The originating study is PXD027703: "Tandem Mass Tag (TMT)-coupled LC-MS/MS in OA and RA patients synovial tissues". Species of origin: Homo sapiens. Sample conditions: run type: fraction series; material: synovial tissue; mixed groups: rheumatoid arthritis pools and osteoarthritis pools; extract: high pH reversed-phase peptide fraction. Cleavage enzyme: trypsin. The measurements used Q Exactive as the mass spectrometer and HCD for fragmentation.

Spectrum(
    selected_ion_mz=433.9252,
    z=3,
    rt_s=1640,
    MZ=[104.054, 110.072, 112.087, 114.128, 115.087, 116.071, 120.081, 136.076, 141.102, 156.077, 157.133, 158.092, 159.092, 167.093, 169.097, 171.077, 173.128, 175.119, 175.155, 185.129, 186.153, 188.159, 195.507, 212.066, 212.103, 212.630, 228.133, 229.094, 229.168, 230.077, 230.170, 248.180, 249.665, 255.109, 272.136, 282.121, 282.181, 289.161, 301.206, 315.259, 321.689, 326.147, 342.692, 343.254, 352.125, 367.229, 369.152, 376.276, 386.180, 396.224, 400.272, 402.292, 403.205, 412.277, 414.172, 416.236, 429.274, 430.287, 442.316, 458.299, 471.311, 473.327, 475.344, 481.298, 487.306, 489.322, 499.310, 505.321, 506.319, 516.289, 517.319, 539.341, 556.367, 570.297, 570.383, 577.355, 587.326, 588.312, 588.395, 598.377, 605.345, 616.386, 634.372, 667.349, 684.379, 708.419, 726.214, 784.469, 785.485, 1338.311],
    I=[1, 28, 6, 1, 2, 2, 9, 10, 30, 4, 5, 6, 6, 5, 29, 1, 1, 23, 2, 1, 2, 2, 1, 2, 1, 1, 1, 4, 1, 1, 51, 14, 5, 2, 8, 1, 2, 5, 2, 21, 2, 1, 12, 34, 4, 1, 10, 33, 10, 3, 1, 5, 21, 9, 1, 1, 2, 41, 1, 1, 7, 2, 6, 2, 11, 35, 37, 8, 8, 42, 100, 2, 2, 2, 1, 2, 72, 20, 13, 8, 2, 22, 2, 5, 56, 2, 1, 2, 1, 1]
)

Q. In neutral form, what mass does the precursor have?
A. 1298.754 Da, found by subtracting 1.00728 from the m/z and multiplying the difference by 3.

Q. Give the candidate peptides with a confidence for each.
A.
1) (tmt)-ISSVPAINNR, very strong

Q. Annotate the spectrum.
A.
- 517.32: b3
- 587.33: y5
- 684.38: y6
- 230.17: intact tag
- 516.29: y4
- 430.29: b2
- 499.31: b3-H2O
- 489.32: a3
- 343.25: b1
- 141.10: int. PA-CO
- 169.10: int. PA
- 175.12: y1
- 616.39: b4
- 403.21: y3
- 315.26: a1
- 588.40: a4
- 342.69: y6^2
- 386.18: y3-NH3
- 412.28: b2-H2O
- 272.14: y2-NH3
- 598.38: b4-H2O
- 112.09: imm R-NH3
- 158.09: y1-NH3
- 667.35: y6-NH3
- 157.13: int. AI-CO
- 402.29: a2
- 289.16: y2
- 229.09: int. NN
- 396.22: int. PAIN
- 570.30: y5-NH3
- 282.18: int. PAI
- 784.47: b6
- 228.13: int. IN
- 185.13: int. AI

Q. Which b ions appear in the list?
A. b1, b2, b3, b4 and b6.

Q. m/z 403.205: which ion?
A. Assignment for m/z 403.205: y3, i.e. the last 3 residues (NNR), charge 1+.